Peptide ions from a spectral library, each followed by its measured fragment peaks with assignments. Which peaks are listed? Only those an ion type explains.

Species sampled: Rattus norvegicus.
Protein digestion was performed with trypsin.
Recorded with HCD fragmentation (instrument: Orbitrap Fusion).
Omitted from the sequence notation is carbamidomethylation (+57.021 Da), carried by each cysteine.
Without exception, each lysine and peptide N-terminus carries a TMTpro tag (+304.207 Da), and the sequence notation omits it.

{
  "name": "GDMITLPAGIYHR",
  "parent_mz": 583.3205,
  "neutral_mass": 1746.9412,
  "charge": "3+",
  "peak_mz": [136.076, 141.102, 158.092, 169.097, 175.119, 226.119, 295.151, 301.129, 305.214, 312.178, 339.203, 362.236, 407.222, 458.215, 475.241, 477.263, 562.315, 580.307, 588.325, 608.303, 639.323, 645.346, 693.393, 716.384, 721.387, 796.406, 804.424, 813.436, 822.435, 926.517, 1027.566],
  "rel": [7, 16, 8, 13, 30, 18, 9, 12, 9, 8, 5, 3, 8, 6, 16, 81, 5, 11, 4, 100, 7, 33, 12, 30, 32, 6, 48, 72, 13, 4, 3],
  "assignment": ["Imm-Y", "internal PA-CO", "y1-NH3", "internal PA", "y1", "internal PAG", "y2-NH3", "internal YH", "intact tag", "y2", "internal LPAG", "b1", "y7^2+", "y3-NH3", "y3", "b2", "y10-NH3^2+", "a3", "y4", "b3", "internal PAGIYH", "y5", "a4", "y6", "b4", "y7-NH3", "b5-H2O", "y7", "b5", "y8", "y9"]
}
Chance of being right: 0.99

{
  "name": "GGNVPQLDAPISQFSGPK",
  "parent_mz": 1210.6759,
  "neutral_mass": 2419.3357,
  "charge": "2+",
  "peak_mz": [183.149, 211.144, 226.119, 298.176, 305.214, 339.202, 362.235, 419.257, 426.233, 451.320, 454.230, 505.305, 525.267, 533.300, 548.373, 573.303, 604.373, 605.393, 614.357, 632.368, 692.426, 729.419, 829.485, 839.494, 857.480, 950.529, 967.550, 970.561, 1054.584, 1068.561, 1069.564, 1085.591, 1156.627, 1157.629, 1264.719, 1265.722, 1335.754, 1336.763],
  "rel": [4, 3, 9, 2, 11, 4, 9, 7, 2, 16, 8, 15, 2, 100, 27, 1, 48, 18, 2, 65, 19, 2, 2, 11, 5, 2, 2, 2, 8, 3, 3, 11, 4, 5, 6, 7, 3, 5],
  "assignment": ["internal PI-CO", "internal PI", "internal PQ", "internal PIS", "intact tag", "internal PQL", "b1", "b2", "internal PISQ", "y1", "internal PQLD", "a3", "internal PQLDA", "b3", "y2", "internal PISQF", "a4", "y3", "b4-H2O", "b4", "y4", "b5", "a6", "y5", "b6", "y6-NH3", "y6", "b7", "y7", "b8-NH3", "b8-NH3 iso1", "b8", "b9", "b9 iso1", "y9", "y9 iso1", "y10", "y10 iso1"]
}
Chance of being right: 0.99

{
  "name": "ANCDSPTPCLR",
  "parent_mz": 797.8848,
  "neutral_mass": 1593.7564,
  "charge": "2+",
  "peak_mz": [158.093, 175.119, 230.096, 258.091, 288.203, 305.214, 348.257, 371.175, 376.252, 431.208, 490.294, 528.260, 545.286, 622.328, 743.386, 765.351, 789.374, 813.390, 830.418, 834.370, 852.383, 945.447, 1022.486, 1050.483, 1105.477, 1202.490, 1219.516],
  "rel": [3, 24, 6, 13, 4, 13, 10, 9, 20, 4, 8, 24, 14, 3, 11, 29, 9, 4, 100, 3, 12, 4, 6, 10, 7, 3, 14],
  "assignment": ["y1-NH3", "y1", "internal PC-CO", "internal PC", "y2", "intact tag", "a1", "internal PCL", "b1", "y3-NH3", "b2", "y4-NH3", "y4", "a3", "y6", "b4", "p-NH3^2+", "y7-NH3", "y7", "b5-H2O", "b5", "y8", "a7", "b7", "y9", "y10-NH3", "y10"]
}
Chance of being right: 0.99

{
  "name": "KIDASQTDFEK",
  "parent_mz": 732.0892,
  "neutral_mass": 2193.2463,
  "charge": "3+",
  "peak_mz": [120.081, 305.215, 369.262, 451.320, 483.317, 518.835, 562.352, 580.362, 626.381, 727.430, 734.418, 737.518, 842.457, 943.505, 1158.590, 1229.631],
  "rel": [10, 59, 26, 100, 80, 15, 28, 32, 23, 34, 22, 14, 21, 22, 12, 15],
  "assignment": ["Imm-F", "intact tag", "b1^2+", "y1", "b3^2+", "b4^2+", "b5^2+", "y2", "b6^2+", "y3", "b8^2+", "b1", "y4", "y5", "y7", "y8"]
}
Chance of being right: 0.99

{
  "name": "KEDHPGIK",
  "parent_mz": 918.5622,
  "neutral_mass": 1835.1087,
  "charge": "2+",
  "peak_mz": [305.214, 451.320, 559.825, 564.404, 621.425, 636.862, 718.478, 737.516, 855.536, 866.557, 909.554, 981.584, 1090.649, 1099.602, 1118.643, 1272.721],
  "rel": [15, 40, 7, 10, 20, 9, 100, 18, 26, 10, 7, 56, 22, 6, 37, 7],
  "assignment": ["intact tag", "y1", "b4^2+", "y2", "y3", "b6^2+", "y4", "b1", "y5", "b2", "p-H2O^2+", "b3", "a4", "y7", "b4", "b6"]
}
Chance of being right: 0.99

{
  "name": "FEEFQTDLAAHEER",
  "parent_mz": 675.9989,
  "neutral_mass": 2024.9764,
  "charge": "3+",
  "peak_mz": [120.081, 175.119, 209.103, 217.082, 241.082, 259.092, 267.109, 276.134, 280.140, 285.635, 304.161, 305.214, 321.154, 338.146, 356.672, 409.183, 413.214, 424.288, 433.204, 452.283, 553.236, 553.330, 570.263, 581.325, 624.274, 641.300, 682.373, 692.358, 695.310, 710.368, 712.337, 825.421, 829.441, 839.425, 857.436, 940.448, 985.494, 1041.495, 1152.530, 1169.554, 1184.545, 1201.569],
  "rel": [80, 18, 6, 2, 3, 3, 6, 8, 4, 14, 23, 5, 7, 4, 7, 3, 3, 5, 12, 24, 6, 5, 20, 37, 2, 32, 13, 3, 3, 100, 36, 25, 9, 3, 28, 20, 6, 22, 5, 4, 2, 7],
  "assignment": ["Imm-F", "y1", "internal AH", "internal TD", "internal EE-H2O", "internal EE", "internal HE", "internal FQ", "internal AAH", "y4^2+", "y2", "intact tag", "y5^2+", "internal AHE", "y6^2+", "internal AAHE", "y7^2+", "a1", "y3", "b1", "y4-NH3", "a2", "y4", "b2", "y5-NH3", "y5", "a3", "b3-H2O", "y6-NH3", "b3", "y6", "y7", "a4", "b4-H2O", "b4", "y8", "b5", "y9", "y10-NH3", "y10", "b7-NH3", "b7"]
}
Chance of being right: 0.99